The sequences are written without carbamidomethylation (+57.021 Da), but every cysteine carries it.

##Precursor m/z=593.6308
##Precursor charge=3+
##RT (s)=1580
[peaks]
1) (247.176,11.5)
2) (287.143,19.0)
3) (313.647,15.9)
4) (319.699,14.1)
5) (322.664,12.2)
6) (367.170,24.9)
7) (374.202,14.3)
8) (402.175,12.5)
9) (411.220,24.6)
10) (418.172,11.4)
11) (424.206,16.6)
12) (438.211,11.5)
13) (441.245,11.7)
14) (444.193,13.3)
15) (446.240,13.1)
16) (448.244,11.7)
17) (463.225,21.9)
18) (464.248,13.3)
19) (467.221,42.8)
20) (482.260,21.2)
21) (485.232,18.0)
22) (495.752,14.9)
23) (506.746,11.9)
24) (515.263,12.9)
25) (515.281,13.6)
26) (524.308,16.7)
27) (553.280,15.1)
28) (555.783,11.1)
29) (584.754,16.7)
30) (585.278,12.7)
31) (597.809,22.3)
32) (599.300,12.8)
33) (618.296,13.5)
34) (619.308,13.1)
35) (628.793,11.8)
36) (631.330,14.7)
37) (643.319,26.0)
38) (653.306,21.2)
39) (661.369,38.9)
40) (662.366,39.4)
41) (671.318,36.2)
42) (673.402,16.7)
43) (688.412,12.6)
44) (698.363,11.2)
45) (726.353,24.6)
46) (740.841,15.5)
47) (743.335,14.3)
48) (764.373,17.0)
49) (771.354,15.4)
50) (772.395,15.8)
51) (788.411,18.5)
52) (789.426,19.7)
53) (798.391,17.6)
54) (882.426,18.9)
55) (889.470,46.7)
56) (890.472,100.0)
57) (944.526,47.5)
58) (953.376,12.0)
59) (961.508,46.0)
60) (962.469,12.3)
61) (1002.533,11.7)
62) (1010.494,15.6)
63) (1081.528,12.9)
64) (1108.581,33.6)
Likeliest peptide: PTASQWFATQHITYK, 99%
Modified residues: none
Formula: C83H119N21O23
Calculated monoisotopic mass: 1777.8788 Da
Explained intensity: 41%
Residues the ladder does not order: P1-Q5, T13-K15
Fragment matches:
| m/z | ion |
|---|---|
| 367.170 | internal-TQH |
| 402.175 | internal-SQW |
| 411.220 | y3 |
| 438.211 | internal-ATQH |
| 467.221 | b5-H2O |
| 485.232 | b5 |
| 515.263 | internal-HITY |
| 524.308 | y4 |
| 643.319 | a6 |
| 653.306 | b6-H2O |
| 661.369 | y5 |
| 671.318 | b6 |
| 726.353 | b13-H2O++ |
| 772.395 | y6-NH3 |
| 789.426 | y6 |
| 890.472 | y7 |
| 961.508 | y8 |
| 1108.581 | y9 |

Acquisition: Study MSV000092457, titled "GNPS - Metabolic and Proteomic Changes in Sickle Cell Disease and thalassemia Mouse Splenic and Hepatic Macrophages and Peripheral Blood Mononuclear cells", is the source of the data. Origin (species): Mus musculus. Conditions of this sample: material: spleen macrophages; health: beta-thalassemia; genotype: Hbbth3/+ (heterozygous beta1/beta2 globin deletion). Proteins were cut into peptides with trypsin. The experiment used timsTOF Pro 2 as its mass spectrometer.